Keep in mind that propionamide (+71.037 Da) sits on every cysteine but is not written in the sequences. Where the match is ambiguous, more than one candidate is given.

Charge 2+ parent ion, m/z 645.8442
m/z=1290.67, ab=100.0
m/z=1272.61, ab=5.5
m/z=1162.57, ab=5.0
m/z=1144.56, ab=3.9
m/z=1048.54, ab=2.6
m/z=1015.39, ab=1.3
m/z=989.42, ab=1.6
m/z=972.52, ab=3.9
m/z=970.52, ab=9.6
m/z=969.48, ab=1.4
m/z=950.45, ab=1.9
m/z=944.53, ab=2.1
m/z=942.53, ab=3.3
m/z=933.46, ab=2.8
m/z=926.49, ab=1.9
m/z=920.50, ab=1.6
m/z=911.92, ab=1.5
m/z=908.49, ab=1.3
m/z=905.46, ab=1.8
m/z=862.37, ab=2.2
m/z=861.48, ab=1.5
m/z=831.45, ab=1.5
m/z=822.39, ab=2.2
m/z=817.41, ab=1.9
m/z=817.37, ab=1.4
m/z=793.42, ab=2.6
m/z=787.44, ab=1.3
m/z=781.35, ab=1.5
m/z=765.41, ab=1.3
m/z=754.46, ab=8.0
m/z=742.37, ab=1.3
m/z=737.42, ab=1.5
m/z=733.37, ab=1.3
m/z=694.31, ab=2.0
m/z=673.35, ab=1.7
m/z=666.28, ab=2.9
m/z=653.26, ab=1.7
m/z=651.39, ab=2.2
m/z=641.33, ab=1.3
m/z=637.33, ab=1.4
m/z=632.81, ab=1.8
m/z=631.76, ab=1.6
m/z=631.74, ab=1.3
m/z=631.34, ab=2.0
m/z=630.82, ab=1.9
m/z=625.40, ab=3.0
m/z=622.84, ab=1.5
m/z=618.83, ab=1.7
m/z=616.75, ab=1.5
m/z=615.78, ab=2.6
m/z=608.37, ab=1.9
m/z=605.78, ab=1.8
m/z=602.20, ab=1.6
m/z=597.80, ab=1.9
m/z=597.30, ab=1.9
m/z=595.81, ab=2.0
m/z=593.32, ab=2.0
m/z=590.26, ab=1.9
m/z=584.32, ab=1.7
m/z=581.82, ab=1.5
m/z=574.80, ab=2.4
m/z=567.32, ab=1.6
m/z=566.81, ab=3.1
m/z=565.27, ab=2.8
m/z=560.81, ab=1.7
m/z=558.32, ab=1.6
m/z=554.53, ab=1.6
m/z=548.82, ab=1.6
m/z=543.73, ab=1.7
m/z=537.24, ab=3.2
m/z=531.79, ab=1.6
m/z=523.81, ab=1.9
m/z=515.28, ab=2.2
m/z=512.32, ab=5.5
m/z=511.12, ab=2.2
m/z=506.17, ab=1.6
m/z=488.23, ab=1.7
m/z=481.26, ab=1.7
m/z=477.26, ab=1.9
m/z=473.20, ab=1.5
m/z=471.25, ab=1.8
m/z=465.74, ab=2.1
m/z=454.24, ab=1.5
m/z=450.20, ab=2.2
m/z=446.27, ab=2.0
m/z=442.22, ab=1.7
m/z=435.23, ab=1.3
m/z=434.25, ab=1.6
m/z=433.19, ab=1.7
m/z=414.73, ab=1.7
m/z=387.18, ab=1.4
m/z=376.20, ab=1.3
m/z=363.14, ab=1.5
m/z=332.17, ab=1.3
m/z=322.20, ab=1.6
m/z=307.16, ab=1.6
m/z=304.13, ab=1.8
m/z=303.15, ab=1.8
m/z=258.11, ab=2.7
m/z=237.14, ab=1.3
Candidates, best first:
  RIEILESECK, probability 99%
Formula: C54H95N15O19S; Calculated monoisotopic mass: 1289.6649 Da; Error: +6.9 ppm; Explained intensity: 48%; Bonds covered: 6 of 9; Protein match: Protein Hook homolog 1 (HOOK1, Q9UJC3); Residues: 644-653; Taxon: Homo sapiens; Measured neutral mass: 1289.674 Da; Residues whose order the peaks leave open: R1-I4
Peaks accounted for:
  304.13 y2-NH3
  450.20 y3
  477.26 b8-NH3 2+
  512.32 b4
  537.24 y4
  608.37 b5-NH3
  625.40 b5
  637.33 prec-NH3 2+
  666.28 y5
  737.42 b6-NH3
  754.46 b6
  942.53 a8
  970.52 b8
  1144.56 b9
  1290.67 prec

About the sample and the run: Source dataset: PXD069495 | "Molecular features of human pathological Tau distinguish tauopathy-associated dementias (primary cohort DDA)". Species of origin: Homo sapiens. Sample conditions: material: cerebral cortex; clinical group: chronic traumatic encephalopathy; extract: sarkosyl-insoluble fraction. Proteins were digested with trypsin. What were the spectra measured on? timsTOF Pro.